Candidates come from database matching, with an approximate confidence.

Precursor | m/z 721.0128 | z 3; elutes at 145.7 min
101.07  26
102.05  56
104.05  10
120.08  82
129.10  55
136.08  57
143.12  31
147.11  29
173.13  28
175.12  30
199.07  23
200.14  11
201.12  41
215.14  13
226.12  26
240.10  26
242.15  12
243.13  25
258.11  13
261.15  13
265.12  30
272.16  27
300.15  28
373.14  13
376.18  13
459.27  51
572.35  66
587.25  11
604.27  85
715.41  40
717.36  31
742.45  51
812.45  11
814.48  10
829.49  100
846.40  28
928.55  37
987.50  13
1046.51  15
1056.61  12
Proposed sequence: ENEMDENLEQVSGIIGNLR as its M+1 isotope (strong, 90%)
Modified residues: none
Molecular formula: C88H146N26O35S
Theoretical neutral mass: 2159.0165 Da
Bonds covered: 8 of 18
From protein: Synaptosomal-associated protein 25 (SNAP25, P60880)
Organism: Homo sapiens
Interpreted peaks: 829.49 [y(8)], 572.35 [y(5)], 102.05 [a(1)], 742.45 [y(7)], 459.27 [y(4)], 928.55 [y(9)], 175.12 [y(1)], 101.07 [immonium Q], 373.14 [b(3)], 1056.61 [y(10)], 812.45 [y(8)-NH3], 104.05 [immonium M]

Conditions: Taxonomy: Homo sapiens. Sample conditions: method: strong cation exchange fractionation; extract: strong cation exchange peptide fraction; fraction: SCX fraction 4. The proteins were cleaved with trypsin. Fragmentation technique: HCD.